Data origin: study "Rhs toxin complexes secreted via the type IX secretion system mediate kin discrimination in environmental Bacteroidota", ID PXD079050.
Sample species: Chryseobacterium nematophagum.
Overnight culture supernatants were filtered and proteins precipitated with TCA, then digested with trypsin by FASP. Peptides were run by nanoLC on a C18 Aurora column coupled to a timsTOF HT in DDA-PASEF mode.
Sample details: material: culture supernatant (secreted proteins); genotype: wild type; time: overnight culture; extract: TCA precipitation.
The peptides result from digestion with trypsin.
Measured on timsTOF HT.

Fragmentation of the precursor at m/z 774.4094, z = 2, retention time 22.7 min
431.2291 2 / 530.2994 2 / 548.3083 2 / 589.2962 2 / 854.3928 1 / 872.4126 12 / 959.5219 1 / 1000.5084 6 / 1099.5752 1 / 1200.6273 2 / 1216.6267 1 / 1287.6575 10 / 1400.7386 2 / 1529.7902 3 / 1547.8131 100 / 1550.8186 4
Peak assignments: y5 = 589.2962, y8 = 872.4126, y9 = 1000.5084, y10 = 1099.5752, y11 = 1200.6273, y13 = 1400.7386, b5 = 548.3083, b9 = 959.5219, b11 = 1216.6267, b12 = 1287.6575, b4-H2O = 431.2291, b5-H2O = 530.2994, prec = 1547.8131
Best candidate: FISTVKPADQEANK [0.99]
PTMs: none
Elemental formula: C68H110N18O23
Calculated mass: 1546.7991 Da
Mass error: +3.3 ppm
Explained intensity: 95%
Bonds covered: 8 of 13
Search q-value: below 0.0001
Measured neutral mass: 1546.804 Da